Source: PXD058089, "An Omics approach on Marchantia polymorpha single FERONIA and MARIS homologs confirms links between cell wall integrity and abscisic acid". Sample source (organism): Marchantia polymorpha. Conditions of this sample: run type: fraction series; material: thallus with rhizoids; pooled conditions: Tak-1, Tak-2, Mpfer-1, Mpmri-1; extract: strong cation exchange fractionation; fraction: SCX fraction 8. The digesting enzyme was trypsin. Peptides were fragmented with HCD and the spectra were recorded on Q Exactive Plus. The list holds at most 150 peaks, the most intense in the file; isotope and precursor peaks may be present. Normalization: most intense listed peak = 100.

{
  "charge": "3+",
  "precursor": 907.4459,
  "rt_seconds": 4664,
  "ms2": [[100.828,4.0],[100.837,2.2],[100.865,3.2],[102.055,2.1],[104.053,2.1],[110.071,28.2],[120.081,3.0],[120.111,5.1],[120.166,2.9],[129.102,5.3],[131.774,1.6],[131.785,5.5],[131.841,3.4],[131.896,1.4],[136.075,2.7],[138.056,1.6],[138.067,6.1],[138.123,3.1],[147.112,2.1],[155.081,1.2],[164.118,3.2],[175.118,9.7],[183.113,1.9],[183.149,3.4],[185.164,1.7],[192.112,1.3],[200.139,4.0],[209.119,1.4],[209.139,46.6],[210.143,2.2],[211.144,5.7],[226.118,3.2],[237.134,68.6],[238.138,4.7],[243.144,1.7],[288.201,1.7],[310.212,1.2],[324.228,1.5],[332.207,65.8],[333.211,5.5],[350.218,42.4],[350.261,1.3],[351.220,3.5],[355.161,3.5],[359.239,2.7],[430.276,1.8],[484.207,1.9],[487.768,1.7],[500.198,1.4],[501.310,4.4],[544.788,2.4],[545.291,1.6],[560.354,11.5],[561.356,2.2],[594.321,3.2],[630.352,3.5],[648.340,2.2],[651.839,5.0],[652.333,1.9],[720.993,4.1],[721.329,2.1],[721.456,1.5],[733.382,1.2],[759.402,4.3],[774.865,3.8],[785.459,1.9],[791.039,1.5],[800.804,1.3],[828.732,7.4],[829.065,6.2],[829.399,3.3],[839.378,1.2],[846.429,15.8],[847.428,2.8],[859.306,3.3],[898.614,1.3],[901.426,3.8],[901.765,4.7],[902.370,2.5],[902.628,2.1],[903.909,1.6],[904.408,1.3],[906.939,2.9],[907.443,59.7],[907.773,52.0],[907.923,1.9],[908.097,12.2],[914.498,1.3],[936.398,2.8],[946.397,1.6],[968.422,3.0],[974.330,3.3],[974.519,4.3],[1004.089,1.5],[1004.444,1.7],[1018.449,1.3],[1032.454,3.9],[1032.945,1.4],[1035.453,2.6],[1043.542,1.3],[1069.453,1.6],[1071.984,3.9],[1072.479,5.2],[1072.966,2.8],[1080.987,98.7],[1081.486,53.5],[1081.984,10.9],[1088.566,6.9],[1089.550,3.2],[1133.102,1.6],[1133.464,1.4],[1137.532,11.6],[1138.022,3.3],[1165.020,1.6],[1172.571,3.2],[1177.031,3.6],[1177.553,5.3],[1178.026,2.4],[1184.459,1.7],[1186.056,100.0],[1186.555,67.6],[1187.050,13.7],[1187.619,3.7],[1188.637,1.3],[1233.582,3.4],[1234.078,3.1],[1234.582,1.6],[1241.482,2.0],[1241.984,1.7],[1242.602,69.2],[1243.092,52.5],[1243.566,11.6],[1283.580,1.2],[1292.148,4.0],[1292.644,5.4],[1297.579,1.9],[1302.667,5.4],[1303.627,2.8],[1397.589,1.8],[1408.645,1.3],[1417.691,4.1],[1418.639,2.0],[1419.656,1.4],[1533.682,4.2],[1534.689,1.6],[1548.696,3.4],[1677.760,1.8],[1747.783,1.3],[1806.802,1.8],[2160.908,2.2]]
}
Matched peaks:
175.118: y1
288.201: y2
359.239: y3
430.276: y4
501.310: y5
630.352: y6
759.402: y7
846.429: y8
974.519: y9
487.768: y9++
1088.566: y10
544.788: y10++
1187.619: y11
594.321: y11++
1302.667: y12
651.839: y12++
1417.691: y13
774.865: y14++
1677.760: y15
839.378: y15++
1806.802: y16
903.909: y16++
968.422: y17++
1032.454: y19++
1080.987: y20++
1137.532: y21++
1186.056: y22++
791.039: y22+++
1242.602: y23++
828.732: y23+++
1292.148: y24++
237.134: b2
350.218: b3
560.354: b5
785.459: b8
914.498: b9
1043.542: b10
1172.571: b11
1303.627: b12
1418.639: b13
1533.682: b14
1071.984: y20-H2O++
1177.031: y22-H2O++
1177.553: y22-NH3++
1233.582: y23-H2O++
332.207: b3-H2O
209.139: a2
901.426: parent-H2O+++
907.443: parent+++
155.081: PG internal
183.149: LP-CO internal
211.144: LP internal
226.118: PGA internal
243.144: NK internal
310.212: VLP internal
324.228: LPL internal
355.161: PGAE internal
102.055: imm(E)
104.053: imm(M)
110.071: imm(H)
210.143: a2 isotope
238.138: b2 isotope
333.211: b3-H2O isotope
351.220: b3 isotope
545.291: y10++ isotope
561.356: b5 isotope
829.065: y23+++ isotope
829.399: y23+++ 2nd isotope
847.428: y8 isotope
901.765: parent-H2O+++ isotope
904.408: y16++ isotope
907.773: parent+++ isotope
1072.479: y20-H2O++ isotope
1081.486: y20++ isotope
1081.984: y20++ 2nd isotope
1186.555: y22++ isotope
1187.050: y22++ 2nd isotope
1234.078: y23-H2O++ isotope
1234.582: y23-H2O++ 2nd isotope
1292.644: y24++ isotope
1534.689: b14 isotope
Putative peptide: HVLPLPGAEEEMDDVNKSEEAAAIR (0.99)
Modifications: none; Chemical formula: C115H186N32O42S; Calculated monoisotopic mass: 2719.3123 Da; Mass error: +1.3 ppm; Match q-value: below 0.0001; Measured neutral mass: 2719.316 Da; Order not fixed by the main ion series: G7-A8